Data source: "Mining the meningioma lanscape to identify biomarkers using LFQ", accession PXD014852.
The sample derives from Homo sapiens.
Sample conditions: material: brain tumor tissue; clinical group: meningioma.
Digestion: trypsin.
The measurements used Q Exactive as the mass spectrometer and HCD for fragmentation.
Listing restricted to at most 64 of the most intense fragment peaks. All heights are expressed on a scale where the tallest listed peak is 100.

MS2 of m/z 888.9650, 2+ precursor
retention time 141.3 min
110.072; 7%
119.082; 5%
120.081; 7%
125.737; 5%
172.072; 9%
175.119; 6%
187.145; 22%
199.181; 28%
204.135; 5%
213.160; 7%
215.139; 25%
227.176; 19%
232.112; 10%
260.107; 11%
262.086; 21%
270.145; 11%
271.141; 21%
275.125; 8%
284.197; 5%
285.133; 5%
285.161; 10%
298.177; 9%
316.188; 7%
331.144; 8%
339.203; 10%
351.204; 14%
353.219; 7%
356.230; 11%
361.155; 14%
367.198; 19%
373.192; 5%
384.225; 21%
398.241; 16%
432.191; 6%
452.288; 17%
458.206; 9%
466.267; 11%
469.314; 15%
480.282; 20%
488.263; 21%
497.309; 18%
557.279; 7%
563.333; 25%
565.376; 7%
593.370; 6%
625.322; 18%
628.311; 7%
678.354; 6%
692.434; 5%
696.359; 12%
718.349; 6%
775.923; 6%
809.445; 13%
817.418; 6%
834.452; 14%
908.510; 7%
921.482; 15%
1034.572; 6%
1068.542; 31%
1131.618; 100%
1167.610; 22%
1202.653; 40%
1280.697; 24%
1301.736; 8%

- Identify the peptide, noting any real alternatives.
  TLTC[+57.0215]VAPLSGVDFQLR
P(correct): 90%
Runners-up: none close

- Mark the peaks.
  175.12 = y(1), 563.33 = y(4), 678.35 = y(5), 834.45 = y(7), 921.48 = y(8), 1034.57 = y(9), 1131.62 = y(10), 1202.65 = y(11), 1301.74 = y(12), 215.14 = b(2), 316.19 = b(3), 817.42 = y(7)-NH3, 298.18 = b(3)-H2O, 458.21 = b(4)-H2O, 557.28 = b(5)-H2O, 628.31 = b(6)-H2O, 187.15 = a(2), 331.14 = internal-C[+57.0215]VA, 361.16 = internal-TC[+57.0215]V, 432.19 = internal-TC[+57.0215]VA, 120.08 = immonium F

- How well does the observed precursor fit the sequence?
  Using the theoretical m/z of 888.9693, one obtains an error of -4.8 ppm.